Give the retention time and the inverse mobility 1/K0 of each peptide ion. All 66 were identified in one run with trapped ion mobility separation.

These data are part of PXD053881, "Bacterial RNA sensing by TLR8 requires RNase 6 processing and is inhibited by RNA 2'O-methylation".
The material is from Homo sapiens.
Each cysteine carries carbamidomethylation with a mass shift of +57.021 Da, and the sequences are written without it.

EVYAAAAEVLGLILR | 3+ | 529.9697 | 95.2 min | 0.876
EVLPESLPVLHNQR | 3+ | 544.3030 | 55.3 min | 0.851
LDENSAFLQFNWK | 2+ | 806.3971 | 79.7 min | 1.043
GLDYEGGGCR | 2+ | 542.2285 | 13.4 min | 0.859
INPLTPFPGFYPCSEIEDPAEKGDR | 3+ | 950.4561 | 80.8 min | 1.001
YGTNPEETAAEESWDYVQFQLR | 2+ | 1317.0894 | 85.1 min | 1.314
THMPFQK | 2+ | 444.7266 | 11.8 min | 0.769
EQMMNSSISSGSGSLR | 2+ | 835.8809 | 32.6 min | 1.062
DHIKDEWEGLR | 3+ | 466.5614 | 30.0 min | 0.787
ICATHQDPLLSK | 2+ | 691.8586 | 19.8 min | 0.992
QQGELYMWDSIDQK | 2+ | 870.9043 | 67.9 min | 1.098
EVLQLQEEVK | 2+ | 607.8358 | 41.5 min | 0.918
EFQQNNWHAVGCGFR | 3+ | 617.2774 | 42.8 min | 0.853
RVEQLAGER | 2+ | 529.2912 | 7.1 min | 0.901
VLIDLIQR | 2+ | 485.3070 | 62.7 min | 0.849
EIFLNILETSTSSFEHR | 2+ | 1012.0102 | 85.5 min | 1.239
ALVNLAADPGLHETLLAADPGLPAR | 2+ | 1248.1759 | 80.3 min | 1.380
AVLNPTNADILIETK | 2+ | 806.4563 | 67.9 min | 1.066
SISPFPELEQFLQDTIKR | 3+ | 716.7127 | 91.7 min | 0.937
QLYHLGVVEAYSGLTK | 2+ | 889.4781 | 64.2 min | 1.128
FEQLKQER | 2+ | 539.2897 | 6.8 min | 0.883
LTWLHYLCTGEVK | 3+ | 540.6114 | 69.1 min | 0.799
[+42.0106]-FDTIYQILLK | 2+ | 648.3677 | 94.3 min | 0.948
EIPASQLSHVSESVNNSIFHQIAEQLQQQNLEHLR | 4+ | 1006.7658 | 86.1 min | 1.192
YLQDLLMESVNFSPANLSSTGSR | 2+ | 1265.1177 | 88.5 min | 1.322
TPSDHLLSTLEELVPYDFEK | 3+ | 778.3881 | 90.2 min | 0.926
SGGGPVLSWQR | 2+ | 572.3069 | 39.7 min | 0.877
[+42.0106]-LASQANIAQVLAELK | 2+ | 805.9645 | 89.2 min | 1.122
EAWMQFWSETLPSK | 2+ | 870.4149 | 85.9 min | 1.089
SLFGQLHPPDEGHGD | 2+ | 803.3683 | 51.0 min | 1.065
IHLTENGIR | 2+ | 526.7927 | 20.7 min | 0.861
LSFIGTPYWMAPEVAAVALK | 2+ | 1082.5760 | 91.6 min | 1.255
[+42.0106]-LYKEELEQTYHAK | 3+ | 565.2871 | 36.0 min | 0.869
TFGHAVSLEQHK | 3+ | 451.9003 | 12.3 min | 0.767
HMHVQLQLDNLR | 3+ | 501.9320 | 39.1 min | 0.807
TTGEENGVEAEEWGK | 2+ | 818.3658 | 28.7 min | 0.992
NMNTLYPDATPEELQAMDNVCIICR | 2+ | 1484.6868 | 83.8 min | 1.427
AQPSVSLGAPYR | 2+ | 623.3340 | 36.6 min | 0.928
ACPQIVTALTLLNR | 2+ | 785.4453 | 82.0 min | 1.055
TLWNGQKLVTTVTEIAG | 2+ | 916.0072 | 83.0 min | 1.136
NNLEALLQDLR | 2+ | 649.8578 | 82.5 min | 0.953
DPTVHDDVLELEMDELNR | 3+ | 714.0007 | 76.0 min | 0.898
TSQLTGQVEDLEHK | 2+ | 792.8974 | 32.1 min | 1.076
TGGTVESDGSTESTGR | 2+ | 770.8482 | 7.1 min | 0.993
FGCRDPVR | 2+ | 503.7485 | 8.1 min | 0.849
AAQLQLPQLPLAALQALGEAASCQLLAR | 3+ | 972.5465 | 95.3 min | 1.208
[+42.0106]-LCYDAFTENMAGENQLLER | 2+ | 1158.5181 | 83.5 min | 1.231
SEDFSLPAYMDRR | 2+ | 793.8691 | 54.9 min | 1.037
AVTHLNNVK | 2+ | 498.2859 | 6.7 min | 0.839
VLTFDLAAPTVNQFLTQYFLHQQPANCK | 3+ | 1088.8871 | 92.8 min | 1.081
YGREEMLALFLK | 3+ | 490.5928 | 74.9 min | 0.779
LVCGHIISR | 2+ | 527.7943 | 14.7 min | 0.886
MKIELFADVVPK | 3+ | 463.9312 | 71.4 min | 0.838
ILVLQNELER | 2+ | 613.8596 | 55.7 min | 0.918
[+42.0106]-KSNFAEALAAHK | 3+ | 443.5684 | 28.1 min | 0.776
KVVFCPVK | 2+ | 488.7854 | 15.9 min | 0.830
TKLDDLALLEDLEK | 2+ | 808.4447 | 77.9 min | 1.070
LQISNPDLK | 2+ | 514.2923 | 32.3 min | 0.845
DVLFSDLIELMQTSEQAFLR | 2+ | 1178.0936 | 95.5 min | 1.318
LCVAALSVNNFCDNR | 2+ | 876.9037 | 66.8 min | 1.073
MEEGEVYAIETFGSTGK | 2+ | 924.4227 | 68.4 min | 1.091
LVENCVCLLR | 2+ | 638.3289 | 49.0 min | 0.937
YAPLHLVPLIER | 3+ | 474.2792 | 68.3 min | 0.770
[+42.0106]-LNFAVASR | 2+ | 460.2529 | 55.2 min | 0.793
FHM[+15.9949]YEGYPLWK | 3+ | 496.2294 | 50.7 min | 0.792
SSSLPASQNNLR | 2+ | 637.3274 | 15.6 min | 0.928